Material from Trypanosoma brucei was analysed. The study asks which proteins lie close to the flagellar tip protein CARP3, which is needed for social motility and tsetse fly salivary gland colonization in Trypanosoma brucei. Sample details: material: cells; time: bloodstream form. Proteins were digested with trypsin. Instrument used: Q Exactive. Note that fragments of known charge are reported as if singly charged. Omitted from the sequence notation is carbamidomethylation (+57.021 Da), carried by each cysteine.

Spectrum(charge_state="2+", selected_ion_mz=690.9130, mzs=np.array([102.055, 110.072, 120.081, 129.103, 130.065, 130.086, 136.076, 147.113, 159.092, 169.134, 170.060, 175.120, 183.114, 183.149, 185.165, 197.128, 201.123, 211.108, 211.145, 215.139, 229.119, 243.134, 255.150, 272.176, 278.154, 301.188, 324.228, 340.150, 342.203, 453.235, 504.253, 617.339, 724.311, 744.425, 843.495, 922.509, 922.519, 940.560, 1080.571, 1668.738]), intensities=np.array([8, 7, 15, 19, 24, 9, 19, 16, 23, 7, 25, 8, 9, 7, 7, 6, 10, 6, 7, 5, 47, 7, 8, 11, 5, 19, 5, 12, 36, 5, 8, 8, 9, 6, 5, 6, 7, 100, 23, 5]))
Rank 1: VELVPLLIGGTNR [99%]
PTMs: none; Chemical formula: C62H109N17O18; Calculated mass: 1379.8136 Da; Precursor mass error: -1.6 ppm; Intensity explained: 48%; Bonds covered: 6 of 12; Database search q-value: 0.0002; Taxon: Trypanosoma brucei; Residues the ladder does not order: V1-E2, P5-L7, G9-N12
Labelled peaks: 175.120 = y1 | 504.253 = y5 | 617.339 = y6 | 940.560 = y9 | 229.119 = b2 | 342.203 = b3 | 211.108 = b2-H2O | 201.123 = a2 | 169.134 = internal VP-CO | 183.149 = internal PL-CO | 197.128 = internal VP | 211.145 = internal PL | 215.139 = internal EL-CO | 243.134 = internal EL | 324.228 = internal PLL | 102.055 = E immonium